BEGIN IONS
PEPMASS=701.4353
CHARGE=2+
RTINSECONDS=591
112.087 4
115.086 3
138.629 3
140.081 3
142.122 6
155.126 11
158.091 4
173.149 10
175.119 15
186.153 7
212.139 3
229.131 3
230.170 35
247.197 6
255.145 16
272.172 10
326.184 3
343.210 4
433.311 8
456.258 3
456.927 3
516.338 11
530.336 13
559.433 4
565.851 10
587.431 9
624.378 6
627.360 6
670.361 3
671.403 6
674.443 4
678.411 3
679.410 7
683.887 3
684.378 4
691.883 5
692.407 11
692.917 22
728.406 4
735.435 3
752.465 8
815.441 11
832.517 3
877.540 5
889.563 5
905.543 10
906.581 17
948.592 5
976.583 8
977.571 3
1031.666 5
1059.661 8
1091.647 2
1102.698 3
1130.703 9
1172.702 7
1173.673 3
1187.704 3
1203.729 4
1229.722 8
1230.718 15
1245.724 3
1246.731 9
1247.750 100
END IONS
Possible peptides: {"[TMT6plex]-K[TMT6plex]STGGK[Acetyl]APR": 0.90}
Mods: a TMT 6/10/11-plex tag on the N-terminus, a TMT 6/10/11-plex tag on K1 and acetylation on K6
Chemical formula: C55[13C]8H110N16[15N]2O17
Calculated mass: 1400.8505 Da
Mass error: +3.9 ppm
Matched intensity: 38%
Neutral mass: 1400.856 Da
Residues the ladder does not order: none
Fragment annotation:
112.087: Imm-R-NH3
158.091: y1-NH3
175.119: y1
230.170: whole tag
255.145: y2-NH3
272.172: y2
326.184: y3-NH3
343.210: y3
530.336: b6 2+
559.433: a1
565.851: b7 2+
587.431: b1
627.360: y6
692.917: prec-NH3 2+
728.406: y7
815.441: y8
832.517: b4
889.563: b5
1031.666: a6
1059.661: b6
1102.698: a7
1130.703: b7

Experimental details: Species in the dataset: Homo sapiens and Rattus norvegicus. Proteolysis was carried out with Arg-C. The instrument was Orbitrap Fusion Lumos, and the fragmentation method was HCD.